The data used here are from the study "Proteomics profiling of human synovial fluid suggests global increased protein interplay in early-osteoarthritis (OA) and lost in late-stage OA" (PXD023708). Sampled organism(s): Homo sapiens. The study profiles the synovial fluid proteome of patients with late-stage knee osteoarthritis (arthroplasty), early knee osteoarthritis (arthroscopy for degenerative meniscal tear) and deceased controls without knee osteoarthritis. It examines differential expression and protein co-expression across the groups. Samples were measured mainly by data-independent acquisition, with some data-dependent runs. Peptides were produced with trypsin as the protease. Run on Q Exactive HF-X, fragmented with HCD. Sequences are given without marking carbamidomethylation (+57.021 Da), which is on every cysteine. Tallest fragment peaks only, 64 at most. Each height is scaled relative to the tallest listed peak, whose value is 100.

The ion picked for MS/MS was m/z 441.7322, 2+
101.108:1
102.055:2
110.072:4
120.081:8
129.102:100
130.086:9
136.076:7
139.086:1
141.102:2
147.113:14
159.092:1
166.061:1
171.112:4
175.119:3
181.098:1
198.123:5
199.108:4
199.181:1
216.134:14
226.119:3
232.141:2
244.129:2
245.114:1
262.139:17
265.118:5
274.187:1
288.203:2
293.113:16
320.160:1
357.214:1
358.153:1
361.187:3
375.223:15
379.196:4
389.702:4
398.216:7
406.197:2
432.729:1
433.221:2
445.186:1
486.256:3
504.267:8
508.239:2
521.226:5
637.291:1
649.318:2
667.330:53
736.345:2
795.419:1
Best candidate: SKYELDK - 0.99
PTMs: none; Share of listed intensity explained: 89%; Bond coverage: 6 of 6; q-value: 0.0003; Protein match: Complement C3 (C3, P01024); Position in protein: 1430-1436; Protein's organism: Homo sapiens; Observed mass: 881.450 Da; Order taken from the database: none
Assignments:
101.108:1 K immonium
102.055:2 E immonium
110.072:4 ?
120.081:8 ?
129.102:100 y1-H2O
130.086:9 y1-NH3
136.076:7 Y immonium
139.086:1 ?
141.102:2 ?
147.113:14 y1
159.092:1 ?
166.061:1 ?
171.112:4 ?
175.119:3 ?
181.098:1 ?
198.123:5 b2-H2O
199.108:4 b2-NH3
199.181:1 ?
216.134:14 b2
226.119:3 ?
232.141:2 ?
244.129:2 y2-H2O
245.114:1 y2-NH3
262.139:17 y2
265.118:5 int YE-CO
274.187:1 ?
288.203:2 ?
293.113:16 int YE
320.160:1 ?
357.214:1 y3-H2O
358.153:1 ?
361.187:3 b3-H2O
375.223:15 y3
379.196:4 b3
389.702:4 y6-NH3^2
398.216:7 y6^2
406.197:2 int YEL
432.729:1 prec-H2O^2
433.221:2 prec-NH3^2
445.186:1 ?
486.256:3 y4-H2O
504.267:8 y4
508.239:2 b4
521.226:5 int YELD
637.291:1 ?
649.318:2 y5-H2O
667.330:53 y5
736.345:2 b6
795.419:1 y6